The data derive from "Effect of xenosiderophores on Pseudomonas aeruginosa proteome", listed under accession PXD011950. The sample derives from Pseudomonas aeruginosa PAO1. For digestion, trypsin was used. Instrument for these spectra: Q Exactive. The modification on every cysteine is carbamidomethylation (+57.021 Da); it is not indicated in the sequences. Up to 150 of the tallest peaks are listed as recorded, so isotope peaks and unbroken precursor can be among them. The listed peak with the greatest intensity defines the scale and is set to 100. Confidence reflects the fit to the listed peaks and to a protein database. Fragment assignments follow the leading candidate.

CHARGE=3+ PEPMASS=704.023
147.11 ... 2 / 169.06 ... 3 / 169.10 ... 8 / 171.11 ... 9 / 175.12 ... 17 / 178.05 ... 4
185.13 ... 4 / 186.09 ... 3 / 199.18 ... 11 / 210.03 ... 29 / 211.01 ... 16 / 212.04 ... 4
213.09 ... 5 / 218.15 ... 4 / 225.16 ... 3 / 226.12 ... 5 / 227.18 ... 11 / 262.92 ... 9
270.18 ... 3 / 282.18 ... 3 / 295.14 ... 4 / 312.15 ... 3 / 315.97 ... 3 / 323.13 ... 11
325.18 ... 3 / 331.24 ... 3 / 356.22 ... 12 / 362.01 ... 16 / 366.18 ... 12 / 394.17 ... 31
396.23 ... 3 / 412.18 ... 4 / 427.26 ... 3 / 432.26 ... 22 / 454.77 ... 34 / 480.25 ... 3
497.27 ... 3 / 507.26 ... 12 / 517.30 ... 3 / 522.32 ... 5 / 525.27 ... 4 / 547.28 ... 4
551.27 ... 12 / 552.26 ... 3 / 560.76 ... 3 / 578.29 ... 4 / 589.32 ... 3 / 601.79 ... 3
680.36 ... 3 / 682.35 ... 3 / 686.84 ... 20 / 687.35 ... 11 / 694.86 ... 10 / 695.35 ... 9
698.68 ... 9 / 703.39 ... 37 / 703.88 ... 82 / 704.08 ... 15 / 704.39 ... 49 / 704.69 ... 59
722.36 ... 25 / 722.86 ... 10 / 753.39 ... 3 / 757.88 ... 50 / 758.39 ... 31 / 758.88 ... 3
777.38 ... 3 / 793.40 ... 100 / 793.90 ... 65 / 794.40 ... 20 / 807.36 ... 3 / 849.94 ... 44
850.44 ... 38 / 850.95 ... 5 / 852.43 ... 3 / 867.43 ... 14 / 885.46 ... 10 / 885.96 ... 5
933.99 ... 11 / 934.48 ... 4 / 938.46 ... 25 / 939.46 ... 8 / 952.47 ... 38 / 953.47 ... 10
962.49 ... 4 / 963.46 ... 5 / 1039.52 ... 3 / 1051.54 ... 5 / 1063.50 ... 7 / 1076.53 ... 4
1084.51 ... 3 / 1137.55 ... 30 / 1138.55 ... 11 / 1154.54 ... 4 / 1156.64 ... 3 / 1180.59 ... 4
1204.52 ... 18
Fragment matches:
169.06,b2-H2O
169.10,internal-PA
175.12,y1
185.13,internal-AL
226.12,internal-GPA
282.18,internal-PAL
323.13,b4-H2O
394.17,b5-H2O
412.18,b5
432.26,y4
497.27,a6
507.26,b6-H2O
525.27,b6
547.28,y5
551.27,y10²⁺
578.29,b7-H2O
601.79,y11²⁺
686.84,y13²⁺
687.35,y13²⁺ iso1
722.36,y14²⁺
722.86,y14²⁺ iso1
757.88,y15²⁺
758.39,y15²⁺ iso1
758.88,y15²⁺ iso2
777.38,b10-H2O
793.40,y16²⁺
793.90,y16²⁺ iso1
849.94,y17²⁺
850.44,y17²⁺ iso1
850.95,y17²⁺ iso2
885.46,y18²⁺
885.96,y18²⁺ iso1
933.99,y19²⁺
962.49,y20²⁺
1084.51,y10-NH3
Proposed sequence: EGGPALAAAGLTPGREDDASVR
Probability: 99%
Modifications: none; Molecular formula: C87H144N28O33; Monoisotopic mass: 2109.0451 Da; Bond coverage: 13 of 21; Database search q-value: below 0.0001; Source protein: Membrane-bound lytic murein transglycosylase F (mltF, Q9HXN1); Position in protein: 100-121; Precursor neutral mass: 2109.047 Da
Further peaks fit a co-eluting peptide: LGVGQGTNYADLAK [z=2] - y1 147.11, b2 171.11, y2 218.15, b3 270.18, y3 331.24, y5 517.30, y6 680.36, y7 794.40, y9 952.47, y11 1137.55